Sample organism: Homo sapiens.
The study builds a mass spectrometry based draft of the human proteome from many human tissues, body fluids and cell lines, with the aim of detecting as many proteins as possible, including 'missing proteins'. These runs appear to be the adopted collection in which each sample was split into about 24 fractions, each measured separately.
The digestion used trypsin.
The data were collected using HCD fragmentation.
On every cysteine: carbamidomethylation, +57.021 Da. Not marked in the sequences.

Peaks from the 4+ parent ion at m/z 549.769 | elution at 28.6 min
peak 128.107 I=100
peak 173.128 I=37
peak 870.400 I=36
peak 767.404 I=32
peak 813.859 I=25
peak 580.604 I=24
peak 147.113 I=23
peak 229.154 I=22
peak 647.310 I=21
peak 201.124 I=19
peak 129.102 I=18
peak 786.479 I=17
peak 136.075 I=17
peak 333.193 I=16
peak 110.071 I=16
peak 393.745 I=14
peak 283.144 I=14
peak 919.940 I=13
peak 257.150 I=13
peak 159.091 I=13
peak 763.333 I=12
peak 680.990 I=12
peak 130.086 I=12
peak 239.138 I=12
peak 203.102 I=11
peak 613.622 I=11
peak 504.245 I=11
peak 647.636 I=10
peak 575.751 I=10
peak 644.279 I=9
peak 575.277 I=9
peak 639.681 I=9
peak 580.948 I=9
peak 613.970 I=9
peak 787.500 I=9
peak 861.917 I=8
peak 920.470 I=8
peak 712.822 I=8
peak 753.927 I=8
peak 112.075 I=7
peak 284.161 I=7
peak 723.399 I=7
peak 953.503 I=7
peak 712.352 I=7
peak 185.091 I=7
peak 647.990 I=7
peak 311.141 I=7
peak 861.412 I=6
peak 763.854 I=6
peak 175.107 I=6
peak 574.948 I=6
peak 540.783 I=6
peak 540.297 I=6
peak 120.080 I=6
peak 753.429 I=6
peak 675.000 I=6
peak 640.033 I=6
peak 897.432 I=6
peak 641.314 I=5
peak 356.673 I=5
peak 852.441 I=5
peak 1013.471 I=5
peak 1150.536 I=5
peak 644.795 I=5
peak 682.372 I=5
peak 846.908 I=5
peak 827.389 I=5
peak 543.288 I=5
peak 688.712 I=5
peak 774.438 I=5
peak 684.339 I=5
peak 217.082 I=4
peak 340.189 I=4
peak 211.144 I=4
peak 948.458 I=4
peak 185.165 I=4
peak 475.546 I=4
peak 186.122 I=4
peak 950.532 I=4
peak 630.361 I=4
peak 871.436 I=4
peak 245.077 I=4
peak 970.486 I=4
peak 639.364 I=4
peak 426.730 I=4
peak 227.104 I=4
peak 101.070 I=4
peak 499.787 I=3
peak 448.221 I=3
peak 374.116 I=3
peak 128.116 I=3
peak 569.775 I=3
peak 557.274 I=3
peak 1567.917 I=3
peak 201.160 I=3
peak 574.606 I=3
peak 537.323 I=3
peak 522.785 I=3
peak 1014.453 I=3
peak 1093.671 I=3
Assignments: {"y1 +K": 147.113, "y5": 504.245, "y6 +A": 575.277, "y7^2 +H": 356.673, "y10^2 +HWD": 575.751, "y11^2 +H": 644.279, "y12^2 +H": 712.822, "y12^3": 475.546, "y13^2 +T": 763.333, "y14^2 +T": 813.859, "y15^2 +L": 870.400, "y15^3": 580.604, "y16^2 +V": 919.940, "y16^3": 613.622, "y17^3 +T": 647.310, "y18^3 +T": 680.990, "b2 +[+42.0106]-LT": 257.150, "b14^2": 846.908, "y1-H2O": 129.102, "y1-NH3": 130.086, "y6-H2O": 557.274, "y15-H2O^2": 861.412, "b2-H2O": 239.138, "b3-H2O": 340.189, "a1": 128.107, "a2": 229.154, "int TV-CO": 173.128, "int TT-CO": 175.107, "int TT-H2O": 185.091, "int TV": 201.124, "int TT": 203.102, "H immonium": 110.071, "W immonium": 159.091, "y15-H2O^2 M+1": 861.917}
Match: [+42.0106]-LTTVLTTHHHWDHAGGNEK (0.99)
Calculated mass: 2195.0508 Da | Intensity explained: 57% | Source protein: Hydroxyacylglutathione hydrolase, mitochondrial (HAGH, Q16775) | Location: 95-113 | Species: Homo sapiens | Measured neutral mass: 2195.047 Da